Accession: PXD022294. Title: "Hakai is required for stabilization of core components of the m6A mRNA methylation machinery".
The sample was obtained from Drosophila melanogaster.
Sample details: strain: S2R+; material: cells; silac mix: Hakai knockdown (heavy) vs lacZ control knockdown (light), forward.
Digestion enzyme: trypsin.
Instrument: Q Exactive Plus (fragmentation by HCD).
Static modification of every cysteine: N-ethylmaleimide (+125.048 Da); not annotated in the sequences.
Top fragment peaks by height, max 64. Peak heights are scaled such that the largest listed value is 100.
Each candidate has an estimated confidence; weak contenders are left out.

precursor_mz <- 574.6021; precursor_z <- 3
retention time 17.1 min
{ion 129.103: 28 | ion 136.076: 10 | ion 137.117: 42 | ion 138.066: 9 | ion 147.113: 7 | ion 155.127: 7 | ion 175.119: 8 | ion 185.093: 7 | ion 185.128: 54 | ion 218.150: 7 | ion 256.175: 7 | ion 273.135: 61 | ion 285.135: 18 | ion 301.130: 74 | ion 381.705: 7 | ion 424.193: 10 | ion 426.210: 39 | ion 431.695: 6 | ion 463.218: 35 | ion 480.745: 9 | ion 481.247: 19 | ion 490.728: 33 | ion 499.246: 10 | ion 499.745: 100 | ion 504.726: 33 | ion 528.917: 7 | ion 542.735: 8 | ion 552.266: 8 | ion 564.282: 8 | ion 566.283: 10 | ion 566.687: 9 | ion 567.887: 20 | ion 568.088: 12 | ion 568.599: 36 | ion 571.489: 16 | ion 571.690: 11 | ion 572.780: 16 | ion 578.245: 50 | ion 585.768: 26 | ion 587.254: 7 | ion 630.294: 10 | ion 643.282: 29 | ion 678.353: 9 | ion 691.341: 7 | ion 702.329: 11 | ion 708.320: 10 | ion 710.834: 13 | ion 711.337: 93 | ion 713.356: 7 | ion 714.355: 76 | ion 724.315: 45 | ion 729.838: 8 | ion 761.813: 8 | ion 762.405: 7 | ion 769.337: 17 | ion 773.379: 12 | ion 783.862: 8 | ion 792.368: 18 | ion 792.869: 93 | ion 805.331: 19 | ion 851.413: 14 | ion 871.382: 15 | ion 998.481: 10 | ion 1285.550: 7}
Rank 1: HYK(+8)DGDFHK(+8)DYDR(+10) (prob. 99%)
Chemical formula: C57[13C]18H102N14[15N]8O24; Error: +2.4 ppm; Intensity explained: 70%; Backbone bonds with an ion: 10 of 12; Neutral mass: 1720.784 Da; Order taken from the database: G5-D6, Y11-D12
Identified fragments:
499.745 → y7++
711.337 → y11++
792.869 → y12++
714.355 → y5+
301.130 → b2+
273.135 → a2+
185.128 → y1+
578.245 → y4+
724.315 → b6+
426.210 → y6++
568.599 → p-H2O+++
463.218 → y3+
504.726 → b8++
643.282 → y10++
585.768 → y9++
285.135 → int(FH)
769.337 → b12++
572.780 → b9++
871.382 → b7+
851.413 → y6+
702.329 → y11-H2O++
998.481 → y7+
136.076 → imm. Y
424.193 → int(K(+8)DGD)
630.294 → b10++
783.862 → y12-H2O++
552.266 → b4+
1285.550 → y10+
528.917 → y12+++